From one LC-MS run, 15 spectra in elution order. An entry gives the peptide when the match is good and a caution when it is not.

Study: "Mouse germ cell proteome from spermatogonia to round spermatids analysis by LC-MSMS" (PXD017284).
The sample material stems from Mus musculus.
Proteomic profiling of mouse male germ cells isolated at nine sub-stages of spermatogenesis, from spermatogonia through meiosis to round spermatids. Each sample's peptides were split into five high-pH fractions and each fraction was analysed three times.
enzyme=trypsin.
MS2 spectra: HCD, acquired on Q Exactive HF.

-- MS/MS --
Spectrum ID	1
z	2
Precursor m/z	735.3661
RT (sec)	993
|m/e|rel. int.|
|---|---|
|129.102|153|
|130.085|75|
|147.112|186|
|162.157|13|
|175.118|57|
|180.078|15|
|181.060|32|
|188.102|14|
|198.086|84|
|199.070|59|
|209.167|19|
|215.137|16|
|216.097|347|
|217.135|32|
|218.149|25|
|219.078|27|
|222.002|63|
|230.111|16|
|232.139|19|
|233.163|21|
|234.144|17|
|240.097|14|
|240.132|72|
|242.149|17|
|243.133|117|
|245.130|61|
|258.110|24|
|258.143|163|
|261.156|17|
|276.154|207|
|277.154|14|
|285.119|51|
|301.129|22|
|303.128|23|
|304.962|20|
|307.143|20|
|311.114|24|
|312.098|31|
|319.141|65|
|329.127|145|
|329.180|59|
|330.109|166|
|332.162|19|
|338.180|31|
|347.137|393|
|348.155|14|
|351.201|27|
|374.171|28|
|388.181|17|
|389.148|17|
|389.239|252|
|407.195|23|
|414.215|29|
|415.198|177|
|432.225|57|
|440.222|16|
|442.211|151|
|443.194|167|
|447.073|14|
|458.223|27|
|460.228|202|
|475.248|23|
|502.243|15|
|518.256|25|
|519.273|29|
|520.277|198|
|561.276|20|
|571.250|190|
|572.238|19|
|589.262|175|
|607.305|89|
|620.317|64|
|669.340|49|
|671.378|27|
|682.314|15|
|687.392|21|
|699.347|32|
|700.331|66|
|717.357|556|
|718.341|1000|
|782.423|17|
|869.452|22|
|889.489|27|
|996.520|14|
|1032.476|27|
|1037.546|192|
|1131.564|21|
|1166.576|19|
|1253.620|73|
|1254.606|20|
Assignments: 216.097 b2, 1037.546 y10, 198.086 b2-H2O, 1253.620 y12, 199.070 b2-NH3, 175.118 y1, 285.119 b3-H2O, 669.340 y6, 519.273 y10²⁺, 303.128 b3, 869.452 y8, 232.139 y2, 1166.576 y11, 782.423 y7, 188.102 a2
Assignment: SQSEPASIQTHAGR as its M+1 isotope
Confidence: 75%
Not ruled out: none in contention
Measured neutral mass: 1468.718 Da (M+1 peak)

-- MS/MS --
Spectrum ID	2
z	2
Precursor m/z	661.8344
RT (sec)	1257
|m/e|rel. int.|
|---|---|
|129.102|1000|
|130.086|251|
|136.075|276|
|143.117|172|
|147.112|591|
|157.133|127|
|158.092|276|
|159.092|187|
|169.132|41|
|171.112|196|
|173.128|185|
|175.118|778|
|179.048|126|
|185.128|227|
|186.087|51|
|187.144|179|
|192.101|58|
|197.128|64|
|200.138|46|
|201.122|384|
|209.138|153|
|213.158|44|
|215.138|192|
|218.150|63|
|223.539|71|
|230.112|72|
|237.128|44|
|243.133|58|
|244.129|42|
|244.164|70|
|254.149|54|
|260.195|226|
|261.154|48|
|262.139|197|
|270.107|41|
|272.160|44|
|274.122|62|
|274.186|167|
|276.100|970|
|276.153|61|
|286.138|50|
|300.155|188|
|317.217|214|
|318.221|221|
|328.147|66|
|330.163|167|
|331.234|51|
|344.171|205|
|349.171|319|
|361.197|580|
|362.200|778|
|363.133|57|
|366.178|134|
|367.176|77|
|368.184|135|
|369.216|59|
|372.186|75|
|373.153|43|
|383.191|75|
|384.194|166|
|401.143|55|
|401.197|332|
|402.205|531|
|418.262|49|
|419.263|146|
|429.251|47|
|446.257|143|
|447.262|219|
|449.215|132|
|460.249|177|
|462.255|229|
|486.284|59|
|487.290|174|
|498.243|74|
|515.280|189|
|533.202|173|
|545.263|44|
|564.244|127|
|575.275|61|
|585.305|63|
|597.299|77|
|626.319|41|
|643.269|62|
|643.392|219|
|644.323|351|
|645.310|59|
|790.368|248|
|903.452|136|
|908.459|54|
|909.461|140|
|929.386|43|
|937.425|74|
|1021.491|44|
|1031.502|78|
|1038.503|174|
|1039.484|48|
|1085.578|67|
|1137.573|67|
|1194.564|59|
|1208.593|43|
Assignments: 175.118 y1, 158.092 y1-NH3, 136.075 imm. Y, 790.368 y7, 460.249 y4, 274.186 y2, 903.452 y8, 1031.502 y9, 575.275 y5, 1194.564 y10
Assignment: KYQISQN(deam)GEVR
Confidence: 90%
Not ruled out: none in contention
PTMs: deamidation on N7
Precursor error: -6.3 ppm
Bond coverage: 8 of 10
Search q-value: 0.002
Measured neutral mass: 1321.654 Da

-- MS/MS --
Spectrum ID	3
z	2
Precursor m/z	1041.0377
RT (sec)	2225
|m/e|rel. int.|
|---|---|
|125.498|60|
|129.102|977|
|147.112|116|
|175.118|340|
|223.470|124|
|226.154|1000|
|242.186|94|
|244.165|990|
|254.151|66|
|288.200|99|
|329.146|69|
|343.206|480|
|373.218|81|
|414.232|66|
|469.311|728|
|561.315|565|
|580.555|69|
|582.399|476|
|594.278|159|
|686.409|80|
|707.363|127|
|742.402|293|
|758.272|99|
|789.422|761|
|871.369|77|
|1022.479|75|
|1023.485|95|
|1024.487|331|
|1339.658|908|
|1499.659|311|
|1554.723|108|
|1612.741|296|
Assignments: 226.154 y2-H2O, 244.165 y2, 129.102 y1-H2O, 1339.658 y12, 469.311 y4, 582.399 y5, 1499.659 b14, 1612.741 b15, 742.402 b7, 147.112 y1, 242.186 b2, 414.232 b4
Assignment: LKN(deam)GLSQPSEEEADIPKPK
Confidence: 85%
Not ruled out: none in contention
PTMs: deamidation on N3
Precursor error: -3.8 ppm
Bond coverage: 7 of 18
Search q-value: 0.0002
Measured neutral mass: 2080.061 Da

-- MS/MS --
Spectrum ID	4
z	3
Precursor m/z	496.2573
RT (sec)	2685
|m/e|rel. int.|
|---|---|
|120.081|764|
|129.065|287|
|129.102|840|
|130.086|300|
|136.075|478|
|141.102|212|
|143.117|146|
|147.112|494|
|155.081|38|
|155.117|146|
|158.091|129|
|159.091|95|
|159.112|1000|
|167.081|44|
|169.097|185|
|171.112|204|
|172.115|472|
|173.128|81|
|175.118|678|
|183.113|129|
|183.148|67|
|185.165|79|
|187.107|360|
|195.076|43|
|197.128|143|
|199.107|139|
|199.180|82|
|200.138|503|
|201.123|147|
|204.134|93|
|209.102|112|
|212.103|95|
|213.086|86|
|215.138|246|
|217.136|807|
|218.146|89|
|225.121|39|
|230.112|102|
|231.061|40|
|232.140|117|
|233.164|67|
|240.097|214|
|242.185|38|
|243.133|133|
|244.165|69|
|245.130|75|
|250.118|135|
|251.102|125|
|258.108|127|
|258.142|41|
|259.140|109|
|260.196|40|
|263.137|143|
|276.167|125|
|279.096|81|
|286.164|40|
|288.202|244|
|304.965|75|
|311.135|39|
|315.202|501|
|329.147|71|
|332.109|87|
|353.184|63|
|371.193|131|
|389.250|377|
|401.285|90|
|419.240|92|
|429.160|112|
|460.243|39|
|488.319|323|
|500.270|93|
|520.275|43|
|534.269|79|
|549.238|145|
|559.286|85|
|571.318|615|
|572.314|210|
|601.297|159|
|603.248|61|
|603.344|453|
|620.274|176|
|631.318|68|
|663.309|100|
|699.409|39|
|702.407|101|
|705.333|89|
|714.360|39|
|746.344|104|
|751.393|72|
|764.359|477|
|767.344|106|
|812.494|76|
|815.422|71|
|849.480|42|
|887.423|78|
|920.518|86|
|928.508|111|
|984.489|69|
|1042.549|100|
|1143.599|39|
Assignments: 120.081 imm. F, 175.118 y1, 603.344 y5, 389.250 y3, 488.319 y4, 240.097 b2-H2O, 620.274 b6-H2O, 549.238 b5-H2O, 158.091 y1-NH3, 258.108 b2, 276.167 y2, 259.140 y2-NH3, 767.344 b7-H2O, 230.112 a2, 702.407 y6, 920.518 y8, 849.480 y7, 311.135 b6-NH3²⁺
Assignment: EQTAHAFVN(deam)VLTR
Confidence: 99%
Not ruled out: none in contention
PTMs: deamidation on N9
Precursor error: -5.1 ppm
Bond coverage: 9 of 12
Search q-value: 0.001
Measured neutral mass: 1485.750 Da

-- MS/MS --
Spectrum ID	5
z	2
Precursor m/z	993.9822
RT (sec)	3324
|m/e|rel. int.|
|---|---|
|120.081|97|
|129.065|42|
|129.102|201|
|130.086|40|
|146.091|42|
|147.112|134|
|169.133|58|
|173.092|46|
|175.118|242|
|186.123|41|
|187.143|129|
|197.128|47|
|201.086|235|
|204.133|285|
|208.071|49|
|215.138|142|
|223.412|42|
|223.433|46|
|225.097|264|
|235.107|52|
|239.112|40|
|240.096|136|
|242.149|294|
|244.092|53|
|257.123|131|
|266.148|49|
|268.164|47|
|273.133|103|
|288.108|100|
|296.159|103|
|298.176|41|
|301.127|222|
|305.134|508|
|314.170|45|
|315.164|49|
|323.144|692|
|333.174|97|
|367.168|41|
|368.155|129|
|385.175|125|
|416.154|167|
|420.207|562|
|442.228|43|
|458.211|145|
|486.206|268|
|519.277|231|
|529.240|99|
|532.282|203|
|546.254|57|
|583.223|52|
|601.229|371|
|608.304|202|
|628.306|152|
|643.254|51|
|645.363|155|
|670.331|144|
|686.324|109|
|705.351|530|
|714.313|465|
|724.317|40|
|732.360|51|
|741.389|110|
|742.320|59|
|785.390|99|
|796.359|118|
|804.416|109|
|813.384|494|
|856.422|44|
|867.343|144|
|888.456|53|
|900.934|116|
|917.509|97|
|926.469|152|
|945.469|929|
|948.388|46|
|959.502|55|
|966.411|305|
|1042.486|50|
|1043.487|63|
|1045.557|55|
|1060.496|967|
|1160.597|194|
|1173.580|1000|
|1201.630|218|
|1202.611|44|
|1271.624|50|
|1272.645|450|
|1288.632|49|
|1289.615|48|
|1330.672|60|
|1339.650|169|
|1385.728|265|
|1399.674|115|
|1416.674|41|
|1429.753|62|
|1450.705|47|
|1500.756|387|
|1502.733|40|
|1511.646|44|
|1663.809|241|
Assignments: 1173.580 y12, 1060.496 y11, 945.469 y10, 323.144 b3, 305.134 b3-H2O, 813.384 b7, 714.313 b6, 1272.645 y13, 1500.756 y15, 601.229 b5, 486.206 b4, 1385.728 y14, 175.118 y1, 1663.809 y16, 301.127 int(HY), 532.282 y6, 416.154 int(HYD), 645.363 y7, 926.469 b8, 458.211 a4, 796.359 b7-NH3, 900.934 y17²⁺, 686.324 a6, 273.133 int(HY-CO), 529.240 int(HYDL), 785.390 a7, 1043.487 y11-H2O 13C, 244.092 int(NE), 888.456 y9, 583.223 b5-H2O, 1042.486 y11-H2O
Assignment: GQHYDLVLN(deam)GNEIGGGSVR as its M+1 isotope
Confidence: 90%
Not ruled out: none in contention
PTMs: deamidation on N9
Bond coverage: 12 of 18
Measured neutral mass: 1985.950 Da (M+1 peak)

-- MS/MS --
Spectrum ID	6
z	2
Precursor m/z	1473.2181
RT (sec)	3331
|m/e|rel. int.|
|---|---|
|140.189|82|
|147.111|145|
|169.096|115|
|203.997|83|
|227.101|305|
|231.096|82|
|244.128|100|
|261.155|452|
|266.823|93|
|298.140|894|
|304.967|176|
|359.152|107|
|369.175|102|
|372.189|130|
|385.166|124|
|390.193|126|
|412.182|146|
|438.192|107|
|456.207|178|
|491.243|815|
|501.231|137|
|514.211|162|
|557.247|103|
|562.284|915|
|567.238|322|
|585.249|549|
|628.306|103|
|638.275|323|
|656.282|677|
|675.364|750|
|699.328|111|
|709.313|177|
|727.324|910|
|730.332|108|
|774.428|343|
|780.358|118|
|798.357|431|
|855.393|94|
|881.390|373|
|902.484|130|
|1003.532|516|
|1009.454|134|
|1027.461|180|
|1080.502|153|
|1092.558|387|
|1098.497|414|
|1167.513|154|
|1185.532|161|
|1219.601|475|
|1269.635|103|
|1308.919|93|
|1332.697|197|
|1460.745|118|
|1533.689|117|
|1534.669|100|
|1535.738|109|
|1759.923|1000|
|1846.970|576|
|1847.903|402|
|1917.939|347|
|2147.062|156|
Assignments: 1759.923 y16, 562.284 y5, 727.324 b8, 298.140 b3, 491.243 y4, 675.364 y6, 656.282 b7, 585.249 b6, 1003.532 y9, 1219.601 y11, 261.155 y2, 798.357 b9, 1098.497 b12, 881.390 b10-H2O, 1917.939 y18, 774.428 y7, 638.275 b7-H2O, 567.238 b6-H2O, 227.101 int(PE), 1332.697 y12, 1027.461 b11, 456.207 b5, 709.313 b8-H2O, 514.211 int(PEASE), 1185.532 b13, 2147.062 y20, 1167.513 b13-H2O, 1080.502 b12-H2O, 147.111 y1, 1009.454 b11-H2O, 902.484 y8, 372.189 y3-H2O, 390.193 y3, 780.358 b9-H2O, 1460.745 y13, 169.096 b2, 699.328 a8, 438.192 b5-H2O, 359.152 int(ETQ), 369.175 b4, 244.128 y2-NH3, 231.096 int(ET)
Assignment: APEASEAAATQASPTTQLSETQVLATENK as its M+1 isotope
Confidence: 99%
Not ruled out: none in contention
PTMs: none
Bond coverage: 23 of 28
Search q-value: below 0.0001
Measured neutral mass: 2944.422 Da (M+1 peak)

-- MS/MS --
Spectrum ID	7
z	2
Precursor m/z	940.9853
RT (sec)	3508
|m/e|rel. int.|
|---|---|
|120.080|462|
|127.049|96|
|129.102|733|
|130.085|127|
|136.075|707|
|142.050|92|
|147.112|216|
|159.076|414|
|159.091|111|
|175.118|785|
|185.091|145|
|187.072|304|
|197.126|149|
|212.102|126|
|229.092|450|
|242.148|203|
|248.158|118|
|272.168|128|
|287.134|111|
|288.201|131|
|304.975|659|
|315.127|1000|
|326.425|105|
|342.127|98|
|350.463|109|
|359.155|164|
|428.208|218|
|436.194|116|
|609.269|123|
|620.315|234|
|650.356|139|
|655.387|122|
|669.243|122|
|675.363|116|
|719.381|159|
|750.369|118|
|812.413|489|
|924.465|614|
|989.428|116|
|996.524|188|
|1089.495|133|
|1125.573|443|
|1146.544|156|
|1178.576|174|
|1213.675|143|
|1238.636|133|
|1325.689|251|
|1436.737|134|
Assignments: 315.127 b3, 129.102 y1-H2O, 812.413 y7, 1125.573 y10, 159.076 a2, 187.072 b2, 1325.689 y12, 428.208 b4, 147.112 y1, 996.524 y9, 1436.737 y13-NH3, 1238.636 y11, 130.085 y1-NH3, 248.158 y2, 675.363 y6, 287.134 a3
Assignment: N(deam)AQLQSLELAHADQLTK
Confidence: 95%
Not ruled out: none in contention
PTMs: deamidation on N1
Precursor error: -4.2 ppm
Bond coverage: 11 of 16
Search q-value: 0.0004
Measured neutral mass: 1879.956 Da

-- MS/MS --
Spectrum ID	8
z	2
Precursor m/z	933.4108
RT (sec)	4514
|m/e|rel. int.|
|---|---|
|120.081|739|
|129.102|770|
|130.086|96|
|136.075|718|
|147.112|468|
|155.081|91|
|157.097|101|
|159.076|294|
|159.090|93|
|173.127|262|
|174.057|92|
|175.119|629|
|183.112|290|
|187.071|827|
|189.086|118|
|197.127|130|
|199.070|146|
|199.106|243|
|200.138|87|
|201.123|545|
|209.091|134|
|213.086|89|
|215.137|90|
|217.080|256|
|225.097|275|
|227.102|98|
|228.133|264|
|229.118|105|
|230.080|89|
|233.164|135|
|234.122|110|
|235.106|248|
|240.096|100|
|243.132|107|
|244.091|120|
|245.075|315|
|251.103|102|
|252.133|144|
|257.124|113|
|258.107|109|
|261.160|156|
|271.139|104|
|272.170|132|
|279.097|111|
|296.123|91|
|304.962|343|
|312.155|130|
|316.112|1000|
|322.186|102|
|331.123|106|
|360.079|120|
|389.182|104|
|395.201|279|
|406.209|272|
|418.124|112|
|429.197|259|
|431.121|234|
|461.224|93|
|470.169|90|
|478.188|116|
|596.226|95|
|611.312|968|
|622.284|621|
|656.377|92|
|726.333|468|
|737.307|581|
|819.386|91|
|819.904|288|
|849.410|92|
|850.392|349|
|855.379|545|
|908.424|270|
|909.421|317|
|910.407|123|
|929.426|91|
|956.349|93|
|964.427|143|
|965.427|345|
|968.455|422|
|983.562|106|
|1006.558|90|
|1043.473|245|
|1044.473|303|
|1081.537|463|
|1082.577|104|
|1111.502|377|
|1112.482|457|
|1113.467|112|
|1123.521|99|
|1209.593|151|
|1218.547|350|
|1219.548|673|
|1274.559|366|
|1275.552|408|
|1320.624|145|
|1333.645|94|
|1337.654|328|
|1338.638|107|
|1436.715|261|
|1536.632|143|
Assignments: 129.102 y1-H2O, 120.081 imm. F, 136.075 imm. Y, 622.284 y5, 737.307 y6, 201.123 b2, 147.112 y1, 1112.482 y9, 1275.552 y10, 1111.502 b9-H2O, 850.392 y7, 965.427 y8, 183.112 b2-H2O, 406.209 y3, 173.127 a2, 312.155 b3-H2O, 478.188 int(SENF), 331.123 int(SEN), 389.182 y3-NH3, 130.086 y1-NH3
Assignment: ISENFYFDLN(deam)SEQMK
Confidence: 98%
Not ruled out: none in contention
PTMs: deamidation on N10
Precursor error: -6.4 ppm
Bond coverage: 9 of 14
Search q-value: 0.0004
Measured neutral mass: 1864.807 Da

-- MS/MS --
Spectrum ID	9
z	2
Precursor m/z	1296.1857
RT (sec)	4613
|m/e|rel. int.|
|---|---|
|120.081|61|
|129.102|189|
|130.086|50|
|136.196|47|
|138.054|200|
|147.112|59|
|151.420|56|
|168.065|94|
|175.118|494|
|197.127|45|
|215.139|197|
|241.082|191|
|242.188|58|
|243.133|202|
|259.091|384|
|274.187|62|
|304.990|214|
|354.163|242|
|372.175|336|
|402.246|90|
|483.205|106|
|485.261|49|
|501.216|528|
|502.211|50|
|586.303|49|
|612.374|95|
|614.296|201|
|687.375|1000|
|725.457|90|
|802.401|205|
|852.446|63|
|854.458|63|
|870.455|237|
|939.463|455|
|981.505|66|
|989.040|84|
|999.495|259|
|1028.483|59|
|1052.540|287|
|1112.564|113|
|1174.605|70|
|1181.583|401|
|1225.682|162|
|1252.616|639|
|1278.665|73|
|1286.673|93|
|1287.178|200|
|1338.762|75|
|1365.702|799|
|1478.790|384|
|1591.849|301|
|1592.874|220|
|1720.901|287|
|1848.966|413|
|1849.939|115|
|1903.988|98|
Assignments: 687.375 y6, 1365.702 y12, 1252.616 y11, 501.216 b4, 175.118 y1, 939.463 y8, 1848.966 y16, 1181.583 y10, 259.091 int(EE), 1478.790 y13, 372.175 b3, 1591.849 y14, 1720.901 y15, 1052.540 y9, 999.495 b8, 354.163 b3-H2O, 870.455 b7, 802.401 y7, 243.133 b2, 614.296 b5, 1287.178 precursor-NH3²⁺, 215.139 a2, 241.082 int(EE-H2O), 1225.682 b10, 1112.564 b9, 483.205 b4-H2O, 1903.988 b16, 1286.673 precursor-H2O²⁺, 402.246 y3, 989.040 y17²⁺, 1338.762 b11, 1174.605 y20²⁺, 852.446 b7-H2O, 274.187 y2, 485.261 int(IEEL), 586.303 a5
Assignment: EIEELKQELILAEIHN(deam)GVEQVR as its M+1 isotope
Confidence: 90%
Not ruled out: none in contention
PTMs: deamidation on N16
Bond coverage: 18 of 21
Measured neutral mass: 2590.357 Da (M+1 peak)

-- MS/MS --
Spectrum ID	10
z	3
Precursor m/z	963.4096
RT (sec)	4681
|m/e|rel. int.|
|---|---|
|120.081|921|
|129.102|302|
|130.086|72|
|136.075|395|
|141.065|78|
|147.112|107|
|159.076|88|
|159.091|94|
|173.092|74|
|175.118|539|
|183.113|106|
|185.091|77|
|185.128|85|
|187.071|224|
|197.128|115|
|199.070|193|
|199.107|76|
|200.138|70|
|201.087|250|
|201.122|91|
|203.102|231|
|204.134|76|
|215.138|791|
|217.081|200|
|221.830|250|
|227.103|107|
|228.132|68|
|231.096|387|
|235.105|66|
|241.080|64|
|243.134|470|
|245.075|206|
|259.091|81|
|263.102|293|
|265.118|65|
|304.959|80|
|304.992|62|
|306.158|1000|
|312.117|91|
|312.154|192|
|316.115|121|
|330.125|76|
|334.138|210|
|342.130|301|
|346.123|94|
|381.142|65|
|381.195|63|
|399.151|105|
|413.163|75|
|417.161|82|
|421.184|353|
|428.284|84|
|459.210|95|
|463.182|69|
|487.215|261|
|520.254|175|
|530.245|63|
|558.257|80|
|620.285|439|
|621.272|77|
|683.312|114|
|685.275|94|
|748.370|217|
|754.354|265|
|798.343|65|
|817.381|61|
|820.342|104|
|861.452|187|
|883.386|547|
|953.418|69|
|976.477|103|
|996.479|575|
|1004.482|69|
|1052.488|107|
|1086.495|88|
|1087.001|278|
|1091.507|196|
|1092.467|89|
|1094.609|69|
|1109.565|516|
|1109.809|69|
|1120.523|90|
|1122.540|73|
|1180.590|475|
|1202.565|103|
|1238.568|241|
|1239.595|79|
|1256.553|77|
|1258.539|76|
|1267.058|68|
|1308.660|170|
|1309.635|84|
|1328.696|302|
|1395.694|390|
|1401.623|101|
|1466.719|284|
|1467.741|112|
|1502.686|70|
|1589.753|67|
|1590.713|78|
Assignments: 120.081 imm. F, 215.138 a2, 175.118 y1, 243.134 b2, 620.285 y5, 136.075 imm. Y, 487.215 b4-H2O, 1238.568 y10, 748.370 y6, 334.138 int(FDA), 1091.507 y9, 861.452 y7, 976.477 y8, 1401.623 y11, 558.257 b5-H2O, 1502.686 y12, 463.182 int(FDAE)
Assignment: ELFDAEYDEGESTYFDDLKGEMQR as its M+1 isotope
Confidence: 90%
Not ruled out: none in contention
PTMs: none
Bond coverage: 10 of 23
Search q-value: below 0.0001
Measured neutral mass: 2887.207 Da (M+1 peak)

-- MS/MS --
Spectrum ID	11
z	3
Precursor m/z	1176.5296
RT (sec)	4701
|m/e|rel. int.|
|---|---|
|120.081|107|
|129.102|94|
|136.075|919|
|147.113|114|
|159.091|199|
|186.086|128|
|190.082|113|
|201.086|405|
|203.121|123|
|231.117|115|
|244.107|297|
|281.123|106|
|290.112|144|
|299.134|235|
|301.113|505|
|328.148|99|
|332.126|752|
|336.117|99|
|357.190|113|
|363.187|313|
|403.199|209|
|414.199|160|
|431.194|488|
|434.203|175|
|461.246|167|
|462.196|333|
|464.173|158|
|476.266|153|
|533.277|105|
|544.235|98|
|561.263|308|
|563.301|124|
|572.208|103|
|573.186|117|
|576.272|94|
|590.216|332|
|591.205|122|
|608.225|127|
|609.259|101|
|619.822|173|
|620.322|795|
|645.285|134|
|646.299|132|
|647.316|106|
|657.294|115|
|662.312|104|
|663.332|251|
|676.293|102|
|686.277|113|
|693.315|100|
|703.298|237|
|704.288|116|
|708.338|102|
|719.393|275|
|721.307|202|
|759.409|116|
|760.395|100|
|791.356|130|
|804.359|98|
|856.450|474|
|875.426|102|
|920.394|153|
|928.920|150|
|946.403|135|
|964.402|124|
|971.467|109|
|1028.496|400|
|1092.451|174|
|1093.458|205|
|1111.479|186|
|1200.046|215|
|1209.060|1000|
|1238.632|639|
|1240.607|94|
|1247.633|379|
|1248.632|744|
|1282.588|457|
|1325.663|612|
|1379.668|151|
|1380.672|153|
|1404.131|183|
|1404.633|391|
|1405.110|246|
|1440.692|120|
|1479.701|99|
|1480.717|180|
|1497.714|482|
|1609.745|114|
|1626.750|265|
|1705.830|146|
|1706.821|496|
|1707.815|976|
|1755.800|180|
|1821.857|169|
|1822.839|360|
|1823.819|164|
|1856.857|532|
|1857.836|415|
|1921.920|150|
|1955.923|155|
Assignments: 1209.060 y23²⁺, 136.075 imm. Y, 620.322 y6, 1238.632 y12, 1325.663 y13, 1856.857 y18, 301.113 int(N(deam)GQ), 1497.714 y15, 856.450 y8, 1282.588 y24²⁺, 1028.496 y10, 1404.633 y26²⁺ 13C, 462.196 int(PSNY), 590.216 b6-H2O, 363.187 y3, 561.263 int(PSNYV), 244.107 int(GW), 719.393 y7, 1626.750 y16, 663.332 y13²⁺, 1405.110 b26²⁺, 703.298 b7-H2O, 299.134 int(PSN), 1200.046 y23-H2O²⁺, 1093.458 b10-H2O, 721.307 b7, 159.091 imm. W, 1111.479 b10, 1404.131 y26²⁺, 1755.800 y17, 1480.717 y15-NH3, 619.822 y12²⁺, 414.199 int(N(deam)GQI), 464.173 int(YN(deam)GQ), 1955.923 y19, 476.266 y4, 928.920 y18²⁺, 290.112 b3-H2O, 946.403 b9-H2O, 186.086 int(GQ), 608.225 b6, 563.301 y5, 964.402 b9, 591.205 b6-NH3, 1440.692 y14, 704.288 b7-NH3, 1609.745 y16-NH3, 147.113 y1, 357.190 int(IGW), 971.467 y9, 120.081 imm. F, 281.123 int(PSN-H2O), 662.312 int(PSNYVT), 693.315 a7, 336.117 int(YN(deam)G), 1479.701 y15-H2O, 129.102 y1-H2O
Assignment: GSYN(deam)GQIGWFPSNYVTEEGDSPLGDHVGSLSEK
Confidence: 95%
Not ruled out: none in contention
PTMs: deamidation on N4
Precursor error: -3.7 ppm
Bond coverage: 21 of 32
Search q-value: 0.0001
Measured neutral mass: 3526.567 Da

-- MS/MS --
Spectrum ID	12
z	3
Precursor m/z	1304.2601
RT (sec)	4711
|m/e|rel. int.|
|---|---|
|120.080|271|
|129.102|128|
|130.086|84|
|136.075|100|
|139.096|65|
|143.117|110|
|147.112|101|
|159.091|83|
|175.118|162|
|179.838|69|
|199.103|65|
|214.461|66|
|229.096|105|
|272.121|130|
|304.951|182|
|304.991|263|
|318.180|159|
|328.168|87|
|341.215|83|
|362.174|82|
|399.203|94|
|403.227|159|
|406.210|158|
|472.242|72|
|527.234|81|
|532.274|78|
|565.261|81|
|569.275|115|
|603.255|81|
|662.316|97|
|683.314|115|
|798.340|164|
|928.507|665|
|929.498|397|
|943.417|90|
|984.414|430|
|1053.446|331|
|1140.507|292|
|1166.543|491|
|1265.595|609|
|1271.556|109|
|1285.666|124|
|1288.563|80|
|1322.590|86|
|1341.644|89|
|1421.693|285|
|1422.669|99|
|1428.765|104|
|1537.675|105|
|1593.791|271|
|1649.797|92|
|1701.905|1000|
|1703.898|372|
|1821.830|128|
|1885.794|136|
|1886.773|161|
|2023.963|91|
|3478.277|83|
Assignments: 1265.595 b12, 1166.543 b11, 984.414 y7, 1053.446 b10, 1140.507 y9, 1421.693 b14, 798.340 y6, 406.210 y3, 1885.794 y16, 272.121 int(GVD), 1821.830 y16-CH4SO, 129.102 y1-H2O, 683.314 y5, 569.275 y4, 1271.556 y10, 147.112 y1, 136.075 imm. Y, 1649.797 b16, 2023.963 b20, 943.417 y16²⁺, 1322.590 y24²⁺, 130.086 y1-NH3, 159.091 imm. W, 341.215 int(QLV), 565.261 b5, 527.234 b10²⁺
Assignment: VQAEHSESGQLVGVDLSTGEPM(ox)VAAEMGVWDNYC(cam)VK as its M+2 isotope
Confidence: 80%
Not ruled out: VQAEHSESGQLVGVDLSTGEPMVAAEM(ox)GVWDNYC(cam)VK as its M+2 isotope, 10%
The doubt is over which residue is modified.
Measured neutral mass: 3909.758 Da (M+2 peak)

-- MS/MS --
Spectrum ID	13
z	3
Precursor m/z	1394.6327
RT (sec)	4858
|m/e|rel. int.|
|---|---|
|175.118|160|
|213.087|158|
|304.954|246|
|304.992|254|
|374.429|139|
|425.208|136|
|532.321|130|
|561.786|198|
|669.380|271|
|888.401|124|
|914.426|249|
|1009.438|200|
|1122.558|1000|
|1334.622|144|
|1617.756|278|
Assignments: 1122.558 y10, 1617.756 y15, 669.380 y5, 561.786 y10²⁺, 175.118 y1, 213.087 int(PD), 532.321 y4
Assignment: AN(deam)GEVNPHYDGTFLFDNDFPALQPDAPDPGPSDHPLFR as its M+1 isotope
Confidence: 30%
Not ruled out: ANGEVNPHYDGTFLFDNDFPALQPDAPDPGPSDHPLFR as its M+2 isotope, 15%; ANGEVN(deam)PHYDGTFLFDNDFPALQPDAPDPGPSDHPLFR as its M+1 isotope, 5%; ANGEVNPHYDGTFLFDN(deam)DFPALQPDAPDPGPSDHPLFR as its M+1 isotope, 5%
A deamidated peptide is hard to tell from a heavier isotope of the unmodified one.
Measured neutral mass: 4180.876 Da (M+1 peak)

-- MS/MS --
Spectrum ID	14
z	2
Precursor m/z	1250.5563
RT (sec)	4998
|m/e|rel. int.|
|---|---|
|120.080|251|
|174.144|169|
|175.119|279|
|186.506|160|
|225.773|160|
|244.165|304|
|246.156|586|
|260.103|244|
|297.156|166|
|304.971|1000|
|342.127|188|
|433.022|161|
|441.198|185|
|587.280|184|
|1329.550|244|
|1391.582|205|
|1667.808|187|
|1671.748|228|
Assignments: 246.156 y2, 175.119 y1, 120.080 imm. F, 260.103 b2, 1329.550 y11, 1671.748 y14, 342.127 int(PDE), 441.198 int(PDEV), 587.280 y5
Assignment: VC(cam)QPDEVTQIFFGFEDEPDAR as its M+1 isotope
Confidence: 90%
Not ruled out: none in contention
PTMs: carbamidomethylation on C2
Bond coverage: 6 of 20
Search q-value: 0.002
Measured neutral mass: 2499.098 Da (M+1 peak)

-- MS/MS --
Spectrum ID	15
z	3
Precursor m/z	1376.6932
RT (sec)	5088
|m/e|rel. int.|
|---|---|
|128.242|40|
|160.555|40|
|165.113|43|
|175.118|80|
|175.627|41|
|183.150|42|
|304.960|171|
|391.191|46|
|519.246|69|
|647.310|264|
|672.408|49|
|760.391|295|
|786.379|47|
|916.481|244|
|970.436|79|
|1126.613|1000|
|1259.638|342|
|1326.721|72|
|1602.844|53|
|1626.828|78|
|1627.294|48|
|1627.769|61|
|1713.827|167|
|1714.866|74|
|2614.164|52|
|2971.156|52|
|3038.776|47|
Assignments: 1126.613 y11, 1259.638 b11, 760.391 y7, 647.310 y6, 916.481 y9, 175.118 y1, 1626.828 y16, 1326.721 y13, 519.246 y4, 391.191 y3
Assignment: IKEEPVSDITFPVSEELEADLASGDQSLPIGVLGAQSER as its M+2 isotope
Confidence: 90%
Not ruled out: none in contention
PTMs: none
Bond coverage: 10 of 38
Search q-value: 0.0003
Measured neutral mass: 4127.058 Da (M+2 peak)